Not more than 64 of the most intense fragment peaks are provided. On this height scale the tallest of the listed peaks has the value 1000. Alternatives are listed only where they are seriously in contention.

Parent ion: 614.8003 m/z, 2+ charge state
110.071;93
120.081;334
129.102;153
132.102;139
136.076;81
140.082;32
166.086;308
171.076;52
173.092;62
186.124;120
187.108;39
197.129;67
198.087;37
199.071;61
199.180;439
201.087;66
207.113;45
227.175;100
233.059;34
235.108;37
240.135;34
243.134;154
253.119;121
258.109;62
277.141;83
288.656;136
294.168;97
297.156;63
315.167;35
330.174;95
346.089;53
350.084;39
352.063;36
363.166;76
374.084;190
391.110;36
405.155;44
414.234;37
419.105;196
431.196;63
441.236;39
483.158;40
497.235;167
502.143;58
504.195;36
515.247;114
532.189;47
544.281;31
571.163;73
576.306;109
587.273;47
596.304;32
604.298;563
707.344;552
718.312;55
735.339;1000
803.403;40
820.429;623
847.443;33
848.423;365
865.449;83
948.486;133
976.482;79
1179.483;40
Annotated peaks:
y1: 166.086
y2: 253.119
b2: 294.168
b3: 441.236
b4: 604.298
b5: 735.339
b6: 848.423
b7: 976.482
y2-H2O: 235.108
y3-H2O: 363.166
b2-NH3: 277.141
b4-NH3: 587.273
b5-NH3: 718.312
a4: 576.306
a5: 707.344
a6: 820.429
a7: 948.486
immonium H: 110.071
immonium F: 120.081
immonium Y: 136.076
Peptide call: HRFYMIQSF
Estimated confidence: 0.99
Formula: C58H81N15O13S
Explained intensity: 58%
Bond coverage: 7 of 8
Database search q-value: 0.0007
Protein match: Cyclin-T1 (CCNT1, O60563)
Observed mass: 1227.586 Da
Order not shown by the fragments: H1-R2

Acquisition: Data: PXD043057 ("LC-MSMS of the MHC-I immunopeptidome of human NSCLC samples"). In terms of species, the sample is from Homo sapiens. Sample details: material: lung tumor tissue; clinical group: non-small cell lung carcinoma; extract: MHC class I immunoprecipitation (W6/32), eluted peptides. A protease was not used on the sample before the peptides were measured. Source instrument: orbitrap.